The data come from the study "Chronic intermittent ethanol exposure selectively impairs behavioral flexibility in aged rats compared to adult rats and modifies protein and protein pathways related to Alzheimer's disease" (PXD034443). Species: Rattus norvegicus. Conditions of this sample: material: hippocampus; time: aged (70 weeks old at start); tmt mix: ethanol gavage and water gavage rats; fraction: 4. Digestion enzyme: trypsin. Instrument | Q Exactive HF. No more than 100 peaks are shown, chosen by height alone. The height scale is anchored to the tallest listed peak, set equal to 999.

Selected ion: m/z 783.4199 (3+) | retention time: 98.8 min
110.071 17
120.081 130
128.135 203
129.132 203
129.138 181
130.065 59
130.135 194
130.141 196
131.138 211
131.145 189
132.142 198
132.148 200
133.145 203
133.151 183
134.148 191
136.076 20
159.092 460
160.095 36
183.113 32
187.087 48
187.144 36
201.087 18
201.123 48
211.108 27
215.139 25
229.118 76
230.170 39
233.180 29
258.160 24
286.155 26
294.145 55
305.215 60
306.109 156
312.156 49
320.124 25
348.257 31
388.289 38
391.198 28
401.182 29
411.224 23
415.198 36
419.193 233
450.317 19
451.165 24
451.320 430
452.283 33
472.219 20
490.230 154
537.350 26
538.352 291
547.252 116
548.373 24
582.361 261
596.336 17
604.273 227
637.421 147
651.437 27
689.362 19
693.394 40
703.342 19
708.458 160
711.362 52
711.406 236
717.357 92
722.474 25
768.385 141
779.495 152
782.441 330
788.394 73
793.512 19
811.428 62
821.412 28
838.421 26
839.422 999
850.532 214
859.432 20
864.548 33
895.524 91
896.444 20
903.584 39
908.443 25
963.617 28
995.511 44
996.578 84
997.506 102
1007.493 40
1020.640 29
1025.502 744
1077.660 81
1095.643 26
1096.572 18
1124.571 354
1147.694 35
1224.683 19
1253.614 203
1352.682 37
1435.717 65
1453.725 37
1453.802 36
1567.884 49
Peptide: [+304.2071]-FGSDGAWVEVTLAEMK[+304.2071] (prob. 99%)
Modified residues: a TMTpro tag on the N-terminus and a TMTpro tag on K16 | Monoisotopic mass: 2347.2379 Da | Precursor error: -0.0 ppm | From protein: PiggyBac transposable element derived 5 (Pgbd5, D3ZSZ4) | Measured neutral mass: 2347.238 Da
Fragment ions: 451.320 = y1 | 582.361 = y2 | 711.406 = y3 | 895.524 = y5 | 996.578 = y6 | 1095.643 = y7 | 1224.683 = y8 | 452.283 = b1 | 596.336 = b3 | 711.362 = b4 | 768.385 = b5 | 839.422 = b6 | 1025.502 = b7 | 1124.571 = b8 | 1253.614 = b9 | 1352.682 = b10 | 1453.725 = b11 | 693.394 = y3-H2O | 821.412 = b6-H2O | 1007.493 = b7-H2O | 1435.717 = b11-H2O | 811.428 = a6 | 997.506 = a7 | 1096.572 = a8 | 183.113 = int. VT-H2O | 187.144 = int. TL-CO | 201.087 = int. AE | 201.123 = int. VT | 211.108 = int. VE-H2O | 215.139 = int. TL | 229.118 = int. VE | 258.160 = int. WV-CO | 286.155 = int. WV | 415.198 = int. WVE | 120.081 = imm F | 159.092 = imm W | 305.215 = cleaved tag | 128.135 = reporter | 129.132 = reporter | 129.138 = reporter | 130.135 = reporter | 130.141 = reporter | 131.138 = reporter | 131.145 = reporter | 132.142 = reporter | 132.148 = reporter | 133.145 = reporter | 133.151 = reporter | 134.148 = reporter | 160.095 = imm W 13C